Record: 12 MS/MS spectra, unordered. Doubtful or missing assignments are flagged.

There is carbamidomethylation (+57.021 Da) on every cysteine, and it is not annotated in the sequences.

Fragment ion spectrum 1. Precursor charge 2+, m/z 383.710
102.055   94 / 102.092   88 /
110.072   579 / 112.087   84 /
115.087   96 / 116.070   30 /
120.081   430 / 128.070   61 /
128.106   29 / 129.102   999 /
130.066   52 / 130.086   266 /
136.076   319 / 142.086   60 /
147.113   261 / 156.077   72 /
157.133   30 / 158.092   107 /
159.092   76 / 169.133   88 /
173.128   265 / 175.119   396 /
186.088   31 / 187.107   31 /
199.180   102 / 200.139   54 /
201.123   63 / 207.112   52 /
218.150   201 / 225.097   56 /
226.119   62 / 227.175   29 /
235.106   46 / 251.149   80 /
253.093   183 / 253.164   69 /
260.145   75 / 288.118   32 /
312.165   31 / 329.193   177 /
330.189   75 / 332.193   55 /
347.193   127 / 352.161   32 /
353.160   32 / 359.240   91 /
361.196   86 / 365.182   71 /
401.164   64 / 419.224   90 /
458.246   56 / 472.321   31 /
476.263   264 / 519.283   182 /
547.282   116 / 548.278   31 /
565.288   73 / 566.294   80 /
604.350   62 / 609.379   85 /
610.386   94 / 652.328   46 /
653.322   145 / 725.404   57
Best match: ISFSNAK
Confidence: high
Marked peaks: 147.113: y1, 218.150: y2, 332.193: y3, 419.224: y4, 566.294: y5, 653.322: y6, 201.123: b2, 129.102: y1-H2O, 130.086: y1-NH3, 200.139: y2-H2O, 548.278: y5-H2O, 173.128: a2, 120.081: Imm-F

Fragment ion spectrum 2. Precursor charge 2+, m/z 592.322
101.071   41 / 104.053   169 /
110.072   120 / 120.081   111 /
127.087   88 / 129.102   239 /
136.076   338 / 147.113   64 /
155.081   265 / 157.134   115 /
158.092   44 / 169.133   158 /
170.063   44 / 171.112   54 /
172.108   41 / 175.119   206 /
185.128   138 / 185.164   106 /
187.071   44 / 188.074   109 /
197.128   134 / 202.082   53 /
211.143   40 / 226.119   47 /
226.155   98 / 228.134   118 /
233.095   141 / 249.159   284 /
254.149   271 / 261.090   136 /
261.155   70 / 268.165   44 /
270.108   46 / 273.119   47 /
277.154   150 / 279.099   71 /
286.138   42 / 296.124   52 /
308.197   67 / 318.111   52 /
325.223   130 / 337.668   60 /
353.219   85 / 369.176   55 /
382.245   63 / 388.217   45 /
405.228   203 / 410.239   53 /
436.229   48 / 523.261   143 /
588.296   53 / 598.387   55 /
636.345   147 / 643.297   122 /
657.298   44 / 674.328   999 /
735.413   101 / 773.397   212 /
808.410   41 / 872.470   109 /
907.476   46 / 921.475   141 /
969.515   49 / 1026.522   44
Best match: GVGPVVPGDVMR isolated at M+1
Confidence: fairly high
Marked peaks: 175.119: y1, 405.228: y3, 674.328: y6, 337.668: y6 2+, 773.397: y7, 872.470: y8, 969.515: y9, 410.239: b5, 158.092: y1-NH3, 657.298: y6-NH3, 129.102: a2, 382.245: a5, 254.149: internal VGP, 270.108: internal PGD, 353.219: internal VGPV, 369.176: internal VPGD, 104.053: Imm-M

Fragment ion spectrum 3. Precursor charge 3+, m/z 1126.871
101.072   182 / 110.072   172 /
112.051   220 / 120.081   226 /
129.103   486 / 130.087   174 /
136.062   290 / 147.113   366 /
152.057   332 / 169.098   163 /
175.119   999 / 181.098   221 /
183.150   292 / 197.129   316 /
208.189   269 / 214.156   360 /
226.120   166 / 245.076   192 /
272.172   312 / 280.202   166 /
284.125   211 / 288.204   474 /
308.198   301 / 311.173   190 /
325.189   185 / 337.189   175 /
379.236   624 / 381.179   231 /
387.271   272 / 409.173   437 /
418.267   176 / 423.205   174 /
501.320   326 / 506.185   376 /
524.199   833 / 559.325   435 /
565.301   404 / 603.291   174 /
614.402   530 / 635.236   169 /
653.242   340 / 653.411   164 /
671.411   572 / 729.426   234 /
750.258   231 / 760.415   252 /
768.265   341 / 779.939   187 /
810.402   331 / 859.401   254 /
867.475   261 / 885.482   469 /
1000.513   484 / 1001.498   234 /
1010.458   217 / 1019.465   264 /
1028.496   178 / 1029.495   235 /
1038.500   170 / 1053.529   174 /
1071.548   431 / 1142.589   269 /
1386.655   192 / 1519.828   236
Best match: ADPPIAPT(ph)PQNT(ph)PLNTAPISSHAQQPGVASIK
Confidence: low
Competing matches: ADPPIAPTPQNT(ph)PLNT(ph)APISSHAQQPGVASIK (very low); ADPPIAPT(ph)PQNTPLNT(ph)APISSHAQQPGVASIK (very low)
Too few site-determining ions to place the modification firmly.
Marked peaks, taking the likeliest candidate: 147.113: y1, 418.267: y4, 671.411: y7, 1519.828: y15, 760.415: y15 2+, 284.125: b3, 381.179: b4, 565.301: b6, 129.103: y1-H2O, 130.087: y1-NH3, 101.072: Imm-Q, 110.072: Imm-H

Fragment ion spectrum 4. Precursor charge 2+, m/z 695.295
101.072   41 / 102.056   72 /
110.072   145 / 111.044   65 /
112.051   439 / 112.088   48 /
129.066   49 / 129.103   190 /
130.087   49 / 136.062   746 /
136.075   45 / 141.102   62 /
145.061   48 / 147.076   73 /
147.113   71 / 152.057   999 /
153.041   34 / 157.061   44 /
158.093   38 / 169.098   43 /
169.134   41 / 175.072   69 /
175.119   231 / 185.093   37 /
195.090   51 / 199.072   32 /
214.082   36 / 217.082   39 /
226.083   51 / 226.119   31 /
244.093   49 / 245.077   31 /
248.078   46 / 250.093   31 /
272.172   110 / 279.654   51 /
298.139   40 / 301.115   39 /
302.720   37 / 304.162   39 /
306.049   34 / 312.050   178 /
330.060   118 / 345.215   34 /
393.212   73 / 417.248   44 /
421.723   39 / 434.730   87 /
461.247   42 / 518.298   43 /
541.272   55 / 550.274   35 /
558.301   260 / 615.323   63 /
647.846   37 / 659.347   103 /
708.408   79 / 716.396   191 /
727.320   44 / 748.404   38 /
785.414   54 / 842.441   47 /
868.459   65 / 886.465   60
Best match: SSSGSTS(ph)PTTLER
Confidence: high
Marked peaks: 175.119: y1, 304.162: y2, 417.248: y3, 518.298: y4, 716.396: y6, 175.072: b2, 158.093: y1-NH3, 785.414: y7-H3PO4, 393.212: y7-H3PO4 2+, 886.465: y8-H3PO4, 157.061: b2-H2O, 244.093: b3-H2O, 301.115: b4-H2O, 147.076: a2, 102.056: Imm-E, 112.088: Imm-R-NH3

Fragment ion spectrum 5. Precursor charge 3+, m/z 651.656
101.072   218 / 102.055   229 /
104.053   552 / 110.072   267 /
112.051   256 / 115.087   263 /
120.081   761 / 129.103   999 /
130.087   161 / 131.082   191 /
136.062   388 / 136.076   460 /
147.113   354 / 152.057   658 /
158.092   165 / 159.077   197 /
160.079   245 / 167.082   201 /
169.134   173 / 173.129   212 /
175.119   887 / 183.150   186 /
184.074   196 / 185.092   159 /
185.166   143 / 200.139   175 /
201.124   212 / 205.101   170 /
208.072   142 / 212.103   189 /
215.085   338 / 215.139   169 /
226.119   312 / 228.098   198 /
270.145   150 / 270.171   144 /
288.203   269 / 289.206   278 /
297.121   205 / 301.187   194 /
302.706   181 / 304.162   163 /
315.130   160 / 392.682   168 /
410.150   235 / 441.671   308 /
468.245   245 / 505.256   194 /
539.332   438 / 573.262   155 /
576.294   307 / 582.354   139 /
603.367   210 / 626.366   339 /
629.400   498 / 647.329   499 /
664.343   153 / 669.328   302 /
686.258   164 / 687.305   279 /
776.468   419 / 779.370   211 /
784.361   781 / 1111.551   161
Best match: KLSRDDSASSS(ph)LSPVAPR
Confidence: very low
Competing matches: KLSRDDSASS(ph)SLSPVAPR (very low); KLSRDDSAS(ph)SSLSPVAPR (very low); KLS(ph)RDDSASSSLSPVAPR (very low)
Too few site-determining ions to place the modification firmly.
Marked peaks, taking the likeliest candidate: 175.119: y1, 539.332: y5, 270.171: y5 2+, 626.366: y6, 158.092: y1-NH3

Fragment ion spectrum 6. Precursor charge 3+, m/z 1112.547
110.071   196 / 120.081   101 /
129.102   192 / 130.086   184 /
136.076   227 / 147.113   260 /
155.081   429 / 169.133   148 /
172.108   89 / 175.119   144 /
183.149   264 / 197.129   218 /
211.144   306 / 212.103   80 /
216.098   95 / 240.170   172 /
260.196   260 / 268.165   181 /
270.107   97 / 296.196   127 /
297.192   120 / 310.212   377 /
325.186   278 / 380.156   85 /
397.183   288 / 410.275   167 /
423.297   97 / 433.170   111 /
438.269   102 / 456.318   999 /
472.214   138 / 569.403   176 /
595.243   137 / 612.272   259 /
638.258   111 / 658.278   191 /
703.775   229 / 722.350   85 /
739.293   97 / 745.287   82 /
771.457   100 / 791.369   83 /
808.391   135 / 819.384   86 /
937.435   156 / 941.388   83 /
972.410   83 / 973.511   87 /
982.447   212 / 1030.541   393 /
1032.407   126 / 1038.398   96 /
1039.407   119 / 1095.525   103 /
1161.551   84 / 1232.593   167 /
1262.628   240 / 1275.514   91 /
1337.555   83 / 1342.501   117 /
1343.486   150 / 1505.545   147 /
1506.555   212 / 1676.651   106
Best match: TNPGGANPVEGNNSDQPLVLVTMGSDSDLPVLK
Confidence: fairly high
Marked peaks: 147.113: y1, 260.196: y2, 456.318: y4, 569.403: y5, 771.457: y7, 973.511: y9, 1030.541: y10, 1262.628: y12, 216.098: b2, 612.272: b7, 808.391: b9, 937.435: b10, 129.102: y1-H2O, 130.086: y1-NH3, 595.243: b7-NH3, 791.369: b9-NH3, 212.103: internal PGG, 310.212: internal PLV, 397.183: internal PGGAN, 423.297: internal PLVL, 438.269: internal QPLV

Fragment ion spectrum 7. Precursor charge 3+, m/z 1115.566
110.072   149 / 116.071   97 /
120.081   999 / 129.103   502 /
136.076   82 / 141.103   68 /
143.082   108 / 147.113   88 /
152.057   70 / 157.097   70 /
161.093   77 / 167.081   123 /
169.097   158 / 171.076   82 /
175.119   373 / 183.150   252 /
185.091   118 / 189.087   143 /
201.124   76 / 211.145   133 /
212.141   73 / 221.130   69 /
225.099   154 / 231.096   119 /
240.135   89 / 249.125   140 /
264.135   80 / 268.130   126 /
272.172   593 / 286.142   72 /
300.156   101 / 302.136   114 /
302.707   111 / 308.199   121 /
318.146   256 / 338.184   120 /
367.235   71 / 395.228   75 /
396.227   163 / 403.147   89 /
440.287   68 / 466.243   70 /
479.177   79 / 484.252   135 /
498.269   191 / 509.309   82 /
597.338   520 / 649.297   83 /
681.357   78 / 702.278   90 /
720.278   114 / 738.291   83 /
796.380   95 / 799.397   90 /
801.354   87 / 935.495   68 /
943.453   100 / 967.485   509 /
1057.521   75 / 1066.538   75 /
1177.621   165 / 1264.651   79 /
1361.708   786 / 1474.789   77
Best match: STFTDDAVVEALKS(ph)PTKIPSPLPASDVPEPR
Confidence: medium
Competing matches: STFTDDAVVEALKSPT(ph)KIPSPLPASDVPEPR (very low)
Too few site-determining ions to place the modification firmly.
Marked peaks, taking the likeliest candidate: 175.119: y1, 272.172: y2, 498.269: y4, 597.338: y5, 799.397: y7, 967.485: y9, 1177.621: y11, 1264.651: y12, 1361.708: y13, 681.357: y13 2+, 1474.789: y14, 189.087: b2, 738.291: b7, 171.076: b2-H2O, 318.146: b3-H2O, 720.278: b7-H2O, 161.093: a2, 141.103: internal PA-CO, 157.097: internal PS-CO, 167.081: internal PS-H2O, 169.097: internal PA, 183.150: internal IP-CO, 185.091: internal PS, 211.145: internal IP, 221.130: internal TF-CO, 249.125: internal TF, 286.142: internal DAV, 300.156: internal VEA, 302.136: internal SDV, 308.199: internal PLP, 395.228: internal IPSP, 403.147: internal TDDA, 440.287: internal PTKI, 479.177: internal FTDD, 120.081: Imm-F

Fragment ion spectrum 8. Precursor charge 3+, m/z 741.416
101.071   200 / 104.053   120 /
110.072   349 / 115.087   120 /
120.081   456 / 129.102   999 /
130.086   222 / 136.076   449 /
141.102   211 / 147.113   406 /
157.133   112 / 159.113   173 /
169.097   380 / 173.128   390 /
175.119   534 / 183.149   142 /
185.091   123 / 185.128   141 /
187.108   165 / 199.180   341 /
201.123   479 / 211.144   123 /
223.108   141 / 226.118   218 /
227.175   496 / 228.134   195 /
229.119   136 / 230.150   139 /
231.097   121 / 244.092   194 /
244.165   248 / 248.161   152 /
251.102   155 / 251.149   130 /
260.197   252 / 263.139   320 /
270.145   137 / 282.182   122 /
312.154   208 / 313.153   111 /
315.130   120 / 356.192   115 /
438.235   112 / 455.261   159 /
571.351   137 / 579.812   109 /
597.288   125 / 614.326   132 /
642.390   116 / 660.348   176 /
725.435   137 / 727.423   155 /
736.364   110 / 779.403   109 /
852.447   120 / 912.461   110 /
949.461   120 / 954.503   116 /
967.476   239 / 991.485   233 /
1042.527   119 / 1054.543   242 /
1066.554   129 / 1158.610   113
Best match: TVLHYLLVTKPEADAPVDLK
Confidence: fairly high
Marked peaks: 147.113: y1, 260.197: y2, 571.351: y5, 642.390: y6, 1054.543: y10, 201.123: b2, 614.326: b5, 727.423: b6, 129.102: y1-H2O, 130.086: y1-NH3, 173.128: a2, 312.154: internal PVD, 110.072: Imm-H, 136.076: Imm-Y

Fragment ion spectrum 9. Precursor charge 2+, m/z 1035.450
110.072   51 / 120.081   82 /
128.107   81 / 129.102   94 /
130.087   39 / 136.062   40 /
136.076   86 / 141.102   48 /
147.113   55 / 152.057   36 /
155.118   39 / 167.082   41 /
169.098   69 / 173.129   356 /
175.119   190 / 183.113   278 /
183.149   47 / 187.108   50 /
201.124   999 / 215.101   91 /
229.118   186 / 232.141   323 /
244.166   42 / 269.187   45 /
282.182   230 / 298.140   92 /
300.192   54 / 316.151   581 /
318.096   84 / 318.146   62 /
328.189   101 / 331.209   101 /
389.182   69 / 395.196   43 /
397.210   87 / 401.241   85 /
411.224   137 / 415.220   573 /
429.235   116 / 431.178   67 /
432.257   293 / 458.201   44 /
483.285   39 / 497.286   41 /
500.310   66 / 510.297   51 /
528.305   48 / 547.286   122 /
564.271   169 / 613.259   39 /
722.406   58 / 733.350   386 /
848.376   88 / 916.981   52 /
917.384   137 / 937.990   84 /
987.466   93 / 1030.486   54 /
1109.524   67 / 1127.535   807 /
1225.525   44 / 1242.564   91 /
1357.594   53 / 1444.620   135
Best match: VTVDISDDPIS(ph)DGEDTVGR
Confidence: high
Marked peaks: 175.119: y1, 232.141: y2, 331.209: y3, 432.257: y4, 547.286: y5, 733.350: y7, 848.376: y8, 1225.525: y11, 613.259: y11 2+, 201.124: b2, 300.192: b3, 415.220: b4, 528.305: b5, 1030.486: y10-H3PO4, 1127.535: y11-H3PO4, 564.271: y11-H3PO4 2+, 1242.564: y12-H3PO4, 1357.594: y13-H3PO4, 1444.620: y14-H3PO4, 183.113: b2-H2O, 282.182: b3-H2O, 397.210: b4-H2O, 510.297: b5-H2O, 173.129: a2, 500.310: a5, 187.108: internal VD-CO, 215.101: internal VD, 229.118: internal DI, 298.140: internal TVD-H2O, 316.151: internal TVD, 318.096: internal SDD, 328.189: internal VDI, 429.235: internal TVDI, 431.178: internal DISD

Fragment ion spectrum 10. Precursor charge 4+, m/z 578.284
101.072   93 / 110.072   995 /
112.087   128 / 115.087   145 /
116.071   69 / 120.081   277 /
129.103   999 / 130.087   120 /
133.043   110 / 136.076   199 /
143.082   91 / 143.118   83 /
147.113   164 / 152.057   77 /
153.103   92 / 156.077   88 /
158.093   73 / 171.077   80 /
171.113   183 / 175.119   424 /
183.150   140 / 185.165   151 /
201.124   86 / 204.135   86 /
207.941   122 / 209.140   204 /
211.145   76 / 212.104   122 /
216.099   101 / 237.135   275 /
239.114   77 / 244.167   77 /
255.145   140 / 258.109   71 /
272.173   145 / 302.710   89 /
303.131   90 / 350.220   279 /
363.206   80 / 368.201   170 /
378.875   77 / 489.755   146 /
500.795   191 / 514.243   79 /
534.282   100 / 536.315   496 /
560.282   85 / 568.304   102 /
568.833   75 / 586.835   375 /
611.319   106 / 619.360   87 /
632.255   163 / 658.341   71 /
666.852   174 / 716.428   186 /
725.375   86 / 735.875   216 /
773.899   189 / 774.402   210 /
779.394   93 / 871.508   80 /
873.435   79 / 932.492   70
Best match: IVHVS(ph)TSSSCTAQRPPHLPR
Confidence: medium
Competing matches: IVHVSTS(ph)SSCTAQRPPHLPR (very low)
Too few site-determining ions to place the modification firmly.
Marked peaks, taking the likeliest candidate: 175.119: y1, 272.173: y2, 619.360: y5, 716.428: y6, 500.795: y8 2+, 536.315: y9 2+, 586.835: y10 2+, 666.852: y11 2+, 350.220: b3, 158.093: y1-NH3, 255.145: y2-NH3, 658.341: y11-NH3 2+, 185.165: a2, 101.072: Imm-Q, 110.072: Imm-H, 112.087: Imm-R-NH3, 133.043: Imm-C(cam)

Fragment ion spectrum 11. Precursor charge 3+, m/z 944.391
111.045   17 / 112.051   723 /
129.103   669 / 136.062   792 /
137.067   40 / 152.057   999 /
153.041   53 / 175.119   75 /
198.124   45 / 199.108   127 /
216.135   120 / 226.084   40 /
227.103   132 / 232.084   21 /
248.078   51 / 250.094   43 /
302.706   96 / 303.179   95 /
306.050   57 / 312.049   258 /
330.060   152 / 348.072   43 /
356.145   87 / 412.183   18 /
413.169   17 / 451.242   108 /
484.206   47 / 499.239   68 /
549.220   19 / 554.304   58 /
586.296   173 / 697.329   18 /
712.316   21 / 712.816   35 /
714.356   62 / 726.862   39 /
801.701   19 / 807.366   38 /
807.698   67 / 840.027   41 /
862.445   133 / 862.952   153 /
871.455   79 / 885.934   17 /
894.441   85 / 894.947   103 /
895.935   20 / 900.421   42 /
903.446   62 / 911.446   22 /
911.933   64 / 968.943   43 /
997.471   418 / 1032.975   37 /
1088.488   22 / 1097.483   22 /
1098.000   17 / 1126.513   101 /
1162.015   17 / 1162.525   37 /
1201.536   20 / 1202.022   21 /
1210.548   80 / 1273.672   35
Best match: SKPEEGAMS(ph)ASGS(ph)PTKEPGEQPGEQR
Confidence: very low
Competing matches: SKPEEGAMSAS(ph)GS(ph)PTKEPGEQPGEQR (very low); SKPEEGAMSASGS(ph)PT(ph)KEPGEQPGEQR (very low); S(ph)KPEEGAMSASGS(ph)PTKEPGEQPGEQR (very low)
Too few site-determining ions to place the modification firmly.
Marked peaks, taking the likeliest candidate: 175.119: y1, 303.179: y2, 586.296: y5, 714.356: y6, 900.421: y8, 997.471: y9, 499.239: y9 2+, 1126.513: y10, 726.862: y13 2+, 216.135: b2, 697.329: y6-NH3, 198.124: b2-H2O, 199.108: b2-NH3

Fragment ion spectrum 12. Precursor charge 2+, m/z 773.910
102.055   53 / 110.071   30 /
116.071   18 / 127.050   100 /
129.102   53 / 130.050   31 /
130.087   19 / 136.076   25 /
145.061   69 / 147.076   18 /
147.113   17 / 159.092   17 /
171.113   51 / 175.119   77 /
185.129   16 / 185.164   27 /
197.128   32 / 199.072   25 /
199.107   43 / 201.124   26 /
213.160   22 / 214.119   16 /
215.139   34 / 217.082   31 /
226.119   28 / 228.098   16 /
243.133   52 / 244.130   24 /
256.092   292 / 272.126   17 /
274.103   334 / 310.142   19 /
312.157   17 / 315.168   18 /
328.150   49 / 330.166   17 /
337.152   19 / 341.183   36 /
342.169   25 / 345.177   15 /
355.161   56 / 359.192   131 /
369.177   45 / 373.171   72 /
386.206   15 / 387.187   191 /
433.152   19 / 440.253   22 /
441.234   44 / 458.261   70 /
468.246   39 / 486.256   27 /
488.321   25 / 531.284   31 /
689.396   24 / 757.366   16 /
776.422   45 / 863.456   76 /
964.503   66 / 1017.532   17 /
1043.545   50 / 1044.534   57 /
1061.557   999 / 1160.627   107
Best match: GSEIVPTSSSNSLLR
Confidence: high
Marked peaks: 175.119: y1, 488.321: y4, 689.396: y6, 776.422: y7, 863.456: y8, 964.503: y9, 1061.557: y10, 531.284: y10 2+, 1160.627: y11, 145.061: b2, 274.103: b3, 387.187: b4, 486.256: b5, 1043.545: y10-H2O, 1044.534: y10-NH3, 127.050: b2-H2O, 256.092: b3-H2O, 369.177: b4-H2O, 468.246: b5-H2O, 359.192: a4, 458.261: a5, 171.113: internal PT-CO, 185.164: internal IV-CO, 197.128: internal VP, 199.072: internal SE-H2O, 199.107: internal PT, 201.124: internal SL, 213.160: internal IV, 215.139: internal EI-CO, 217.082: internal SE, 243.133: internal EI, 312.157: internal SEI-H2O, 315.168: internal NSL, 330.166: internal SEI, 373.171: internal PTSS, 102.055: Imm-E

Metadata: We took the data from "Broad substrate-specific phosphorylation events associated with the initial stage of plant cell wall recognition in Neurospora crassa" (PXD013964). The sample material stems from Neurospora crassa. Digested with trypsin. Run on Q Exactive.